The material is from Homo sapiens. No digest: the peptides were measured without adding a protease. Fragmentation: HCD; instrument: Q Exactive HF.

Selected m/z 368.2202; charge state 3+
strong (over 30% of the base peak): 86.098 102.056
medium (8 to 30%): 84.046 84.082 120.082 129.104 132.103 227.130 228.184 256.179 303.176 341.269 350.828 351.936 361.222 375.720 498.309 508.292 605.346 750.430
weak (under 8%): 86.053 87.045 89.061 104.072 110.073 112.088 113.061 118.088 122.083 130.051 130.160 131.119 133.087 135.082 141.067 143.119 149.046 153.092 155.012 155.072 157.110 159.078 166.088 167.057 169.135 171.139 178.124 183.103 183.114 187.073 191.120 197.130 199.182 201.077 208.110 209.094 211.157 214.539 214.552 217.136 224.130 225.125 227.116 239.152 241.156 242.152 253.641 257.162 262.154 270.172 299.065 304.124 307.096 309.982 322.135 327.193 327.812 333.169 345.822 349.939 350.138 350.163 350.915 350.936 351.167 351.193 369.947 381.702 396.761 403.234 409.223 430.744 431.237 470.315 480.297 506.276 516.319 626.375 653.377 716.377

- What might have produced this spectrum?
  RVIEPFSRV
ID confidence: near certain

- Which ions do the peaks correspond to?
  118.088 → y1 +V
361.222 → y3 +SR
508.292 → y4 +F
605.346 → y5 +P
303.176 → y5^2+
256.179 → b2 +RV
498.309 → b4 +IE
257.162 → y2-17
716.377 → y6-18
239.152 → b2-17
120.082 → b2-17^2+
480.297 → b4-18
228.184 → a2
341.269 → a3
470.315 → a4
84.046 → immonium E-18
86.098 → immonium L/I
102.056 → immonium E
112.088 → immonium R-17

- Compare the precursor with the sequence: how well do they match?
  Calculated m/z 368.2171 implies an error of +8.4 ppm.

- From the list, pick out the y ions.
  y1, y3, y4 and y5.